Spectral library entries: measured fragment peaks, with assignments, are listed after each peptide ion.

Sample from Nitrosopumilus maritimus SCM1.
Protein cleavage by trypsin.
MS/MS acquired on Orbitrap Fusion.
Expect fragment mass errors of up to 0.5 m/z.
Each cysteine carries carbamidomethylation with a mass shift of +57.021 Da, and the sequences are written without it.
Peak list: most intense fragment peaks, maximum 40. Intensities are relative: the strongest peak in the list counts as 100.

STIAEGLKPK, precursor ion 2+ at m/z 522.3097
742.54 (100) <y7+>
671.45 (41) <y6+>
743.49 (40) <y7+ M+1>
129.16 (39) <y1-H2O+>
284.24 (38) <b3-H2O+>
855.54 (32) <y8+>
189.12 (32) <b2+>
542.43 (30) <y5+>
817.47 (30)
244.20 (29) <y2+>
785.39 (28)
428.34 (25) <y8++>
110.15 (22)
622.36 (22)
147.15 (22) <y1+>
251.20 (21)
794.46 (21)
372.28 (20) <y3+>
161.13 (19) <a2+>
199.22 (19)
856.55 (18) <y8+ M+1>
672.41 (18)
136.12 (18)
223.23 (18)
907.52 (16)
371.23 (15)
428.82 (15)
302.24 (14) <b3+>
818.48 (13)
543.38 (13) <y5+ M+1>
185.17 (12)
187.19 (12)
513.84 (12)
143.11 (11)
130.14 (11)
343.22 (10)
227.21 (10) <y2-NH3+>
373.23 (9) <b4+>
116.10 (9)
260.23 (9)
Certainty: 0.99

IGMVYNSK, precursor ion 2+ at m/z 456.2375
400.31 (100)
798.43 (41) <y7+>
511.32 (24) <y4+>
799.42 (23) <y7+ M+1>
129.13 (23) <y1-H2O+>
200.69 (22)
401.29 (20)
199.24 (19)
610.41 (18) <y5+>
201.15 (18)
251.22 (17)
600.36 (16)
694.41 (16)
223.20 (15)
147.08 (14) <y1+>
171.17 (14) <b2+>
364.29 (14)
348.26 (14) <y3+>
383.25 (13) <b4-H2O+>
110.11 (13)
741.38 (12) <y6+>
104.13 (12) <imm M>
303.22 (12)
834.44 (11)
136.15 (11) <imm Y>
580.35 (11)
346.31 (10)
130.13 (10)
99.18 (10)
513.35 (10)
175.15 (10)
258.18 (10)
581.33 (8)
686.37 (8)
244.18 (8)
275.24 (8)
835.43 (8)
695.46 (8)
169.13 (8)
218.15 (8)
Certainty: 0.99

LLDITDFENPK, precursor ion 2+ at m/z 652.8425
1078.55 (100) <y9+>
199.21 (80) <a2+>
850.43 (71) <y7+>
1079.53 (58) <y9+ M+1>
342.24 (56) <b3+>
227.19 (30) <b2+>
851.46 (29) <y7+ M+1>
963.52 (27) <y8+>
749.38 (25) <y6+>
244.21 (21) <y2+>
201.13 (17)
634.39 (16) <y5+>
964.50 (15) <y8+ M+1>
358.22 (13) <y3+>
229.13 (11)
343.20 (11)
1191.65 (9) <y10+>
1192.65 (9)
487.32 (9) <y4+>
427.33 (8) <a4+>
750.40 (7) <y6+ M+1>
200.21 (7)
635.40 (7) <y5+ M+1>
341.21 (6) <y3-NH3+>
721.35 (6)
136.06 (5)
1060.53 (5) <y9-H2O+>
607.35 (4)
226.21 (4) <y2-H2O+>
1061.60 (4)
835.42 (4)
577.35 (4)
330.22 (4)
129.14 (4) <y1-H2O+>
217.08 (3)
147.09 (3) <y1+>
909.41 (3)
428.34 (3)
1062.61 (3)
228.14 (3)
Certainty: 0.99

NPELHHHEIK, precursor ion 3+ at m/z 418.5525
129.12 (100) <y1-H2O+>
393.58 (67)
147.12 (62) <y1+>
383.89 (60)
393.20 (56)
380.66 (52) <y9+++>
130.09 (48)
527.31 (44)
260.24 (43) <y2+>
384.23 (39)
307.15 (37)
681.37 (35)
440.71 (31)
526.32 (30) <y4+>
457.24 (30) <y7++>
332.22 (29)
400.73 (28) <y6++>
401.23 (26)
407.24 (24)
570.33 (23) <y9++>
526.78 (22)
512.76 (22)
362.24 (22)
127.10 (22)
351.54 (21)
513.25 (20)
682.36 (20)
663.43 (19) <y5+>
407.61 (19)
378.20 (19)
441.25 (18)
570.81 (18)
368.98 (17)
457.73 (17)
263.75 (17) <y4++>
251.11 (16)
275.18 (16)
227.07 (16)
267.18 (15)
517.84 (15)
Certainty: 0.99